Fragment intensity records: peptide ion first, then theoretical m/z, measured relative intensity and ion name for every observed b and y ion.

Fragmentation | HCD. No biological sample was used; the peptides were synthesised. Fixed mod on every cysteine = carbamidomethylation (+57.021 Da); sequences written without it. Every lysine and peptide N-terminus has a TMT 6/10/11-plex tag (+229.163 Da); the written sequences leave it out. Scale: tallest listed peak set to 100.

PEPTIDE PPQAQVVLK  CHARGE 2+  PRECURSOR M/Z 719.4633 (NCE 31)
(327.223, 9) "b1+"
(376.276, 98) "y1+"
(489.360, 45) "y2+"
(552.334, 24) "b3+"
(588.428, 43) "y3+"
(623.371, 41) "b4+"
(751.430, 27) "b5+"
(815.555, 22) "y5+"
(850.498, 45) "b6+"
(886.592, 26) "y6+"
(949.567, 54) "b7+"
(1014.651, 19) "y7+"
(1062.651, 60) "b8+"
(1111.704, 100) "y8+"

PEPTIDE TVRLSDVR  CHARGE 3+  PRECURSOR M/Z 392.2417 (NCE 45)
(175.119, 72) "y1+"
(274.187, 100) "y2+"
(293.697, 11) "b3++"
(331.218, 36) "b1+"
(389.214, 2) "y3+"
(393.755, 2) "b5++"
(430.286, 13) "b2+"
(451.269, 4) "b6++"
(476.246, 4) "y4+"
(589.330, 5) "y5+"

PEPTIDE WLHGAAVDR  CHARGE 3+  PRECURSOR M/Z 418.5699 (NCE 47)
(175.119, 74) "y1+"
(290.146, 8) "y2+"
(333.700, 13) "b3++"
(362.211, 8) "b4++"
(389.214, 3) "y3+"
(416.250, 100) "b1+"
(460.251, 11) "y4+"
(529.334, 37) "b2+"
(531.289, 5) "y5+"
(588.310, 18) "y6+"